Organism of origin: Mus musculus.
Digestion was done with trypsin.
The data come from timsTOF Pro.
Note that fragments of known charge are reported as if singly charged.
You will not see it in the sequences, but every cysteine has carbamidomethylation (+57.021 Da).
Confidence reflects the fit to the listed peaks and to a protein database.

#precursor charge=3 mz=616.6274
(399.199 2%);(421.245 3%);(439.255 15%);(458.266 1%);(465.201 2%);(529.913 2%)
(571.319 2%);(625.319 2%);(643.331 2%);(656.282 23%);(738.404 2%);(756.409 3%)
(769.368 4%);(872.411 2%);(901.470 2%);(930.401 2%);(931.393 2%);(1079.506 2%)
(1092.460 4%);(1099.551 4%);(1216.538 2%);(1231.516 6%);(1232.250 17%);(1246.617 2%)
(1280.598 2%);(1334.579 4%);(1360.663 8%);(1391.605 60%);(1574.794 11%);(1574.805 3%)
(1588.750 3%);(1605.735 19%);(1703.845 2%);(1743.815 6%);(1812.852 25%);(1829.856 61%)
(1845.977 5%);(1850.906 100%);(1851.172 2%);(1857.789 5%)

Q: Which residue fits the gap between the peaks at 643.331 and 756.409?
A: Delta = 113.078; match: leucine or isoleucine (L/I) (residue mass 113.084).

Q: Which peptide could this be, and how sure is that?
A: ELK(+86.04)GELYCLPCHDK
How sure: probable, 90%
Other contenders: none found

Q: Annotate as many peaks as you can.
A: y11 at 1391.605 | y5 at 656.282 | y12 at 1605.735 | b3-H2O at 439.255 | y6 at 769.368 | y10 at 1334.579 | y8 at 1092.460 | b6 at 756.409 | y7 2+ at 465.201 | b5-H2O at 625.319 | b8 at 1079.506 | b7-H2O at 901.470 | b6-H2O at 738.404 | b5 at 643.331 | y3 at 399.199

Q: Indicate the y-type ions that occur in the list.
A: y3, y5, y6, y7, y8, y10, y11 and y12.

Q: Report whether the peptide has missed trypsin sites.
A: It has none.

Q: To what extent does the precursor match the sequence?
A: That is an error of +0.5 ppm, since the calculated m/z is 616.6271.

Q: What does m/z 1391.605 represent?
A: mz=1391.605; ion=y11; description=the last 11 residues (GELYCLPCHDK), charge 1+